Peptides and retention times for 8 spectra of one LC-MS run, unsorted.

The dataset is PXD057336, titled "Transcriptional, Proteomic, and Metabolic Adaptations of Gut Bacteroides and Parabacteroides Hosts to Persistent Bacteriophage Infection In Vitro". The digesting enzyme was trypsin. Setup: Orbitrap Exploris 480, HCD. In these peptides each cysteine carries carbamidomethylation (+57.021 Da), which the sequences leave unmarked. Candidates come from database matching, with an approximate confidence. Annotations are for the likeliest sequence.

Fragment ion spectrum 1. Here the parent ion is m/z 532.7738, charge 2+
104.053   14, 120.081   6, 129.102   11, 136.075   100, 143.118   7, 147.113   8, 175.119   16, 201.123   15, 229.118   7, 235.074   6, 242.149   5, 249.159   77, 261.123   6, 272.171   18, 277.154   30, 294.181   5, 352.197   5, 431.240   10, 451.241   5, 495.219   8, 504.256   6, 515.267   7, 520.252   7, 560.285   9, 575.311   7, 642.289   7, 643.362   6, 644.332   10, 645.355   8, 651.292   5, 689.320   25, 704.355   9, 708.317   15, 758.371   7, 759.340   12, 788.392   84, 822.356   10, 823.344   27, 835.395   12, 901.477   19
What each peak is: 147.113 y1, 294.181 y2, 431.240 y3, 560.285 y4, 689.320 y5, 788.392 y6, 901.477 y7, 451.241 y7^2, 277.154 b2, 129.102 y1-18, 249.159 a2, 201.123 internal-VE-28, 229.118 internal-VE, 495.219 internal-VEEH, 120.081 F immonium, 136.075 Y immonium
First choice: YLVEEHFK
Conf.: 0.99
Other possibilities: n/a
Likely co-fragmented peptide: AGLNGM(ox)TMPR [z=2] - 175.119 y1, 242.149 b3, 272.171 y2, 504.256 y4, 651.292 y5, 708.317 y6, 822.356 y7
Eluted at 47.2 min

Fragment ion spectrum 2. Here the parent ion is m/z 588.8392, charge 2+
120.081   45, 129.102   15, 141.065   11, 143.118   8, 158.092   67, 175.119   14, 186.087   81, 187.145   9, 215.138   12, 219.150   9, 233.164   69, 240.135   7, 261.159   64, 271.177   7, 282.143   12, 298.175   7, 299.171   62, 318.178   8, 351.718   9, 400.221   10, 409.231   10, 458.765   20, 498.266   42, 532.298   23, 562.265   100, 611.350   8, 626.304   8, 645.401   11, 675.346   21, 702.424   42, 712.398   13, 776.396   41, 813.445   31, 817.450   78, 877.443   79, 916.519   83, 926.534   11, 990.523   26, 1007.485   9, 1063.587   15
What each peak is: 175.119 y1, 645.401 y6, 702.424 y7, 351.718 y7^2, 817.450 y8, 409.231 y8^2, 916.519 y9, 458.765 y9^2, 1063.587 y10, 532.298 y10^2, 261.159 b2, 158.092 y1-17, 400.221 y8-18^2, 233.164 a2, 187.145 internal-TL-28, 215.138 internal-TL, 120.081 F immonium
First choice: IFVDGGATLKR
Conf.: 0.99
Other possibilities: n/a
Likely co-fragmented peptide: NALTTLPM(ox)GGGK [z=2] - 186.087 b2, 299.171 b3, 318.178 y4, 562.265 y6, 675.346 y7, 776.396 y8, 877.443 y9, 990.523 y10
Eluted at 49.4 min

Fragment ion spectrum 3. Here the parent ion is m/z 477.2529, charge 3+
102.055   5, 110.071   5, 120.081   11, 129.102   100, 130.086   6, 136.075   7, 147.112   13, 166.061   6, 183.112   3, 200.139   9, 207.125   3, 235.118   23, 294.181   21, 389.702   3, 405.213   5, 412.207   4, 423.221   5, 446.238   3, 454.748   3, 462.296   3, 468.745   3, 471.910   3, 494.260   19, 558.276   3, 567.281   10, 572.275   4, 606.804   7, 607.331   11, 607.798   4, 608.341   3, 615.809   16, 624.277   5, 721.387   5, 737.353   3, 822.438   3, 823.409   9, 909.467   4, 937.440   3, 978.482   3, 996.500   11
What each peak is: 147.112 y1, 294.181 y2, 423.221 y3, 494.260 y4, 721.387 y6, 822.438 y7, 909.467 y8, 996.500 y9, 567.281 y10^2, 615.809 y11^2, 200.139 b2, 823.409 b8, 412.207 b8^2, 468.745 b9^2, 129.102 y1-18, 130.086 y1-17, 405.213 y3-18, 978.482 y9-18, 558.276 y10-18^2, 606.804 y11-18^2, 183.112 b2-17, 207.125 internal-PH-28, 235.118 internal-PH, 624.277 internal-PHSSTN, 102.055 E immonium, 110.071 H immonium, 120.081 F immonium
First choice: AKPHSSTNLAEFK
Conf.: 0.99
Other possibilities: n/a
Eluted at 37.5 min

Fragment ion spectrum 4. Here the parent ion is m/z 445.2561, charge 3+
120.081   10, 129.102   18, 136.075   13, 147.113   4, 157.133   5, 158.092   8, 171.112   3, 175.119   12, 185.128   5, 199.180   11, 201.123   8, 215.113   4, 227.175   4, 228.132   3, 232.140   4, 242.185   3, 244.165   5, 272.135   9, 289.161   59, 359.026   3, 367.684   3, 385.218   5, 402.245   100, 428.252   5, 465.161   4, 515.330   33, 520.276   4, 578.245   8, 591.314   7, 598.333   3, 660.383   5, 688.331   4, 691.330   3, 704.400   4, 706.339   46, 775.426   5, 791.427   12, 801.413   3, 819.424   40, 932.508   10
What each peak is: 175.119 y1, 232.140 y2, 289.161 y3, 402.245 y4, 515.330 y5, 242.185 b2, 428.252 b4, 591.314 b5, 706.339 b6, 819.424 b7, 932.508 b8, 158.092 y1-17, 215.113 y2-17, 272.135 y3-17, 385.218 y4-17, 688.331 b6-18, 801.413 b7-18, 791.427 a7, 171.112 internal-IG, 199.180 internal-II-28, 227.175 internal-II, 228.132 internal-IGG, 465.161 internal-GEYD, 136.075 Y immonium
First choice: KIGEYDIIIGGR
Conf.: 0.99
Other possibilities: n/a
Eluted at 63.5 min

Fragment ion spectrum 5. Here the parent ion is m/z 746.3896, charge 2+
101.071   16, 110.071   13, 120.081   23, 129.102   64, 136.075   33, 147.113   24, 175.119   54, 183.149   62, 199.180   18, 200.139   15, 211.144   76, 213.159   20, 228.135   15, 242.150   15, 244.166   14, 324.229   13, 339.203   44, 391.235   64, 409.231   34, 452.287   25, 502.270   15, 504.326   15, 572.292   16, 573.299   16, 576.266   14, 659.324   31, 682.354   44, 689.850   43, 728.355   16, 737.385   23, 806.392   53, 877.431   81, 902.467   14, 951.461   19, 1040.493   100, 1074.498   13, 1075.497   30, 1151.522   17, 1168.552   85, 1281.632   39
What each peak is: 175.119 y1, 409.231 y3, 572.292 y4, 659.324 y5, 806.392 y6, 877.431 y7, 1040.493 y8, 1168.552 y9, 1281.632 y10, 689.850 y11^2, 211.144 b2, 324.229 b3, 452.287 b4, 1151.522 y9-17, 576.266 y9-17^2, 183.149 a2, 737.385 prec-18^2, 242.150 internal-IQ, 339.203 internal-PIQ, 573.299 internal-PIQYA, 101.071 Q immonium, 110.071 H immonium, 120.081 F immonium, 136.075 Y immonium
First choice: LPIQYAFSYPHR
Conf.: 0.99
Other possibilities: n/a
Eluted at 69.8 min

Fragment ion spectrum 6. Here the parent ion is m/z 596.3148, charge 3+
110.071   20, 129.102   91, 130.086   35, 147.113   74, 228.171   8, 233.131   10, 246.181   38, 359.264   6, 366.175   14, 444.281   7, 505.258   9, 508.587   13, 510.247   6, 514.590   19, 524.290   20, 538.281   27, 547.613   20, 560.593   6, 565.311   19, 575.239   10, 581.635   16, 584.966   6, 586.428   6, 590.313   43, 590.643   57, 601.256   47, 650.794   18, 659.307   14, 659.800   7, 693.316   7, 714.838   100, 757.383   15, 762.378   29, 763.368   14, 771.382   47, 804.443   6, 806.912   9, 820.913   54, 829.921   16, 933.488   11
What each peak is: 147.113 y1, 246.181 y2, 359.264 y3, 586.428 y5, 524.290 y13^3, 575.239 b5, 366.175 b6^2, 601.256 b10^2, 650.794 b11^2, 714.838 b12^2, 771.382 b13^2, 820.913 b14^2, 129.102 y1-18, 130.086 y1-17, 228.171 y2-18, 762.378 b13-18^2, 590.313 prec-18^3, 590.643 prec-17^3
First choice: TDRSDRPEEDVKIVK
Conf.: 0.99
Other possibilities: n/a
Eluted at 37.6 min

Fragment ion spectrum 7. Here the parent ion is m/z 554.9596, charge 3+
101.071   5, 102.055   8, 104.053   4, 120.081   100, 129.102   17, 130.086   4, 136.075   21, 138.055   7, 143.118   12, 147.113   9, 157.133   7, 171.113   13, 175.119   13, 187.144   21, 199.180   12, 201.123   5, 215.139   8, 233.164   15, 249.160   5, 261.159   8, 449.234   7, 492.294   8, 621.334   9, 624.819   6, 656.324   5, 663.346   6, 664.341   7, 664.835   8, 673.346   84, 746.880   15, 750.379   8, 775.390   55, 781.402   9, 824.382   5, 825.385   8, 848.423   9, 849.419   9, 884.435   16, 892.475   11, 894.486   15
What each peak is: 175.119 y1, 492.294 y4, 621.334 y5, 750.379 y6, 624.819 y10^2, 673.346 y11^2, 449.234 y11^3, 746.880 y12^2, 775.390 y13^2, 171.113 b2, 664.341 y11-18^2, 664.835 y11-17^2, 143.118 a2, 233.164 internal-FI-28, 261.159 internal-FI, 102.055 E immonium, 120.081 F immonium
First choice: LGFPNREVEEGFIR
Conf.: 0.99
Other possibilities: n/a
Eluted at 69.2 min

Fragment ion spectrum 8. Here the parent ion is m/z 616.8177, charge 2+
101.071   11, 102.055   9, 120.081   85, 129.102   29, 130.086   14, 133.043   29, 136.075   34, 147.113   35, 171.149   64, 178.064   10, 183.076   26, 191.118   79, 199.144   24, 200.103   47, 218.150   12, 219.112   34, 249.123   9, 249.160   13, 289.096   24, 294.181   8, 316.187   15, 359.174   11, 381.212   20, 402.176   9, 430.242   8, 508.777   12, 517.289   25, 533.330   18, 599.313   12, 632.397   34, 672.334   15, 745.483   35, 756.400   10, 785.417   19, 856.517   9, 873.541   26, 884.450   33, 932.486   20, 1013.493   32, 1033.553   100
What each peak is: 147.113 y1, 294.181 y2, 672.334 y5, 785.417 y6, 932.486 y7, 200.103 b2, 129.102 y1-18, 130.086 y1-17, 183.076 b2-17, 101.071 Q immonium, 120.081 F immonium, 136.075 Y immonium
First choice: AQTFLNTYFK
Conf.: 0.99
Other possibilities: n/a
Likely co-fragmented peptide: VVCQIVSSLVK [z=2] - 199.144 b2, 359.174 b3, 533.330 y5, 632.397 y6, 745.483 y7, 873.541 y8
Eluted at 74.3 min